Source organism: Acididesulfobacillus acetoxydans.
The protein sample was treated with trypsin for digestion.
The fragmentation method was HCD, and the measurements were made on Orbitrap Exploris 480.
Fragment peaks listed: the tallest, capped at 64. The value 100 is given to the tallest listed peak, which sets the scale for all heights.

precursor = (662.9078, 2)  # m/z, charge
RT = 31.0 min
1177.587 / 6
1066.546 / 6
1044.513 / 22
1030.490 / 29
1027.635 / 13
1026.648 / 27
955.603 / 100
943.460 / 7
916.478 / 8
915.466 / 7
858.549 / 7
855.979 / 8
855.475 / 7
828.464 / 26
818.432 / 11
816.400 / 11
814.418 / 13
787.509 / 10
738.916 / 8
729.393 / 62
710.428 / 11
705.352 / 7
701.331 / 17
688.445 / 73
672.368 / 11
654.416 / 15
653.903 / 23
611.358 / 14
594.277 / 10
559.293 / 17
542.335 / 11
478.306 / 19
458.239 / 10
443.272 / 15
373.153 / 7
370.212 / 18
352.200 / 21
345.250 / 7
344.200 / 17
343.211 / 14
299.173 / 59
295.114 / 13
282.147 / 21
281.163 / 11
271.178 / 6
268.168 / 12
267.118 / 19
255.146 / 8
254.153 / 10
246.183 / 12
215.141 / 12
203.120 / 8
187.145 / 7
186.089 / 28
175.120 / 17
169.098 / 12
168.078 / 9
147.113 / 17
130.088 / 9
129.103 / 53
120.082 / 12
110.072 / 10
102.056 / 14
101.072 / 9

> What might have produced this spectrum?
QGLAPAVPFVVVK (99%)

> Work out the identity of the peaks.
y9 = 955.603, y6 = 688.445, b3 = 299.173, y1-H2O = 129.103, b2 = 186.089, y10 = 1026.648, precursor-H2O^2 = 653.903, b3-NH3 = 282.147, b4-H2O = 352.200, y9^2 = 478.306, b4 = 370.212, y1 = 147.113, int VPF = 344.200, int VPFV = 443.272, int PAVPFV = 611.358, int AP = 169.098, immonium F = 120.082, y2 = 246.183, int PAV = 268.168, int PFVVV = 542.335, b3-H2O = 281.163, y7 = 787.509, b2-H2O = 168.078, a1 = 101.072, y1-NH3 = 130.088, y3 = 345.250, y8 = 858.549, a3 = 271.178